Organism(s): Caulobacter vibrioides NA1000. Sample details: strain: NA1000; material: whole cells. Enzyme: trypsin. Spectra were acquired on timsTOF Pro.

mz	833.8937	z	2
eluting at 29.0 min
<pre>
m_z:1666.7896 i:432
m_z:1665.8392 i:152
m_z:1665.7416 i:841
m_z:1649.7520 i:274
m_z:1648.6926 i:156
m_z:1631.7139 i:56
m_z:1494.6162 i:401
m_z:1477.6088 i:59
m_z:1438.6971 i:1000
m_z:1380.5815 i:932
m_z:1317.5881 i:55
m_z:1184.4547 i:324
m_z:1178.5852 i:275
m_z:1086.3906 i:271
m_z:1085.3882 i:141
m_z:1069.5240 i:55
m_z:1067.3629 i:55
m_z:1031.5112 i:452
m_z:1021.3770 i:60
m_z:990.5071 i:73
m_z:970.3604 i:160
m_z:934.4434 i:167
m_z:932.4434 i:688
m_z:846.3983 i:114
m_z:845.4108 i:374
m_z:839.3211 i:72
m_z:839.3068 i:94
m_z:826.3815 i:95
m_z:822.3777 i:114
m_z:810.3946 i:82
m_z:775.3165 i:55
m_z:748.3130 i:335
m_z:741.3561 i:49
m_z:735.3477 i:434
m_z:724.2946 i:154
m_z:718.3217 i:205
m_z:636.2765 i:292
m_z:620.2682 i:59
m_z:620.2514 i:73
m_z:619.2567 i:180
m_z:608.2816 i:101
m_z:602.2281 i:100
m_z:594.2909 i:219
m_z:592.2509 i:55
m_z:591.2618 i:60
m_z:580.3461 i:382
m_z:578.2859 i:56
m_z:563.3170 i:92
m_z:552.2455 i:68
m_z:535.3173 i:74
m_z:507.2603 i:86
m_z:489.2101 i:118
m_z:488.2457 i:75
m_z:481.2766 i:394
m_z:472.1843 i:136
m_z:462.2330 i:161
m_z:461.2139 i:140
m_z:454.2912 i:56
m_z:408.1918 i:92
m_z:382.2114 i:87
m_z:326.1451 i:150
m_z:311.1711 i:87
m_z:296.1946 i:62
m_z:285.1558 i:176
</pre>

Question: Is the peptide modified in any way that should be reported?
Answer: Modifications to report: none.

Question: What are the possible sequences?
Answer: NNPYFVSPTGQASER
Confidence in the match: secure

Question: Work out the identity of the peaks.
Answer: y13 = 1438.70; y9 = 932.44; y10 = 1031.51; b6 = 735.35; prec = 1666.79; y8 = 845.41; b5 = 636.28; y11 = 1178.59; int(PYFVS) = 594.29; b6-17 = 718.32; b5-17 = 619.26; y4 = 462.23; b3 = 326.15; a4 = 461.21; b4-17 = 472.18; b4 = 489.21; b7 = 822.38; a5 = 608.28; int(PYF) = 408.19; y10-18^2+ = 507.26
Another precursor seems to contribute: VANPVVDMDGDEM(ox)TR (2+), giving b3 = 285.16; b4 = 382.21; b5 = 481.28; y4 = 552.25; b6 = 580.35; y6 = 724.29; y7 = 839.32; y8 = 970.36; y9 = 1085.39; y10 = 1184.45; y12 = 1380.58; y13 = 1494.62